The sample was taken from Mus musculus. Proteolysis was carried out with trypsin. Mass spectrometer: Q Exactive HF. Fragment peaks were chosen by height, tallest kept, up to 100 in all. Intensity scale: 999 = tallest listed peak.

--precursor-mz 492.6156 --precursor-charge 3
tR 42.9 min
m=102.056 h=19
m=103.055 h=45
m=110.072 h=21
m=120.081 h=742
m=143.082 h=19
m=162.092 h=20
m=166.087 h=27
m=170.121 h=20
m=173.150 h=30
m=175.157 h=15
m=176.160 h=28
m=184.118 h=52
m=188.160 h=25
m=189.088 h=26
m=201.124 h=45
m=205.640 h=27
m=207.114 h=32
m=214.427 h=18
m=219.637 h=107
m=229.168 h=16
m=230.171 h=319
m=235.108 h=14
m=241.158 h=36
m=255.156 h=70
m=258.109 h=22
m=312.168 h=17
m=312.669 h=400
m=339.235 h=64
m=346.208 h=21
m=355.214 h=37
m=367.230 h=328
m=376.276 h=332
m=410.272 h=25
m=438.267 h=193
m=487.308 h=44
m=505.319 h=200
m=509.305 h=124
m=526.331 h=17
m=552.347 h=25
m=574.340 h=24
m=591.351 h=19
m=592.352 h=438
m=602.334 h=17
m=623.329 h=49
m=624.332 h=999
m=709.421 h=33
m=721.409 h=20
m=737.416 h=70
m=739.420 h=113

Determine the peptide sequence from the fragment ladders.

The 3+ precursor at m/z 492.6156 corresponds to a neutral mass of 1474.825 Da.

y ladder from the C-terminus, baseline water + proton = 19.018:
y1 376.276: +357.258 = K(+229.16)
y2 505.319: +129.043 = E
y3 592.352: +87.033 = S
y4 739.420: +147.068 = F
The gap from the last y ion to the whole peptide (MH+) is 736.41, which corresponds to a gap that this step does not resolve

b ions in order from the N-terminus, measured from a proton (1.007):
b1 367.230: +366.223 = H with the terminal +229.16
b2 438.267: +71.037 = A
b3 509.305: +71.038 = A
b4 624.332: +115.027 = D
b5 737.416: +113.084 = L/I

The match is the peptide (tmt)-HAADIFSEK(tmt). Its calculated mass is 1474.819 Da. Note that the steps do not separate L from I.

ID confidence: 99%
Peak labels: {"102.06": "immonium E", "110.07": "immonium H", "120.08": "immonium F", "143.08": "internal AA", "184.12": "b1^2", "207.11": "internal FS-CO", "219.64": "b2^2", "230.17": "intact tag", "235.11": "internal FS", "255.16": "b3^2", "258.11": "internal AAD", "312.67": "b4^2", "339.24": "a1", "367.23": "b1", "376.28": "y1", "410.27": "a2", "438.27": "b2", "487.31": "y2-H2O", "505.32": "y2", "509.31": "b3", "574.34": "y3-H2O", "592.35": "y3", "624.33": "b4", "709.42": "a5", "721.41": "y4-H2O", "737.42": "b5", "739.42": "y4"}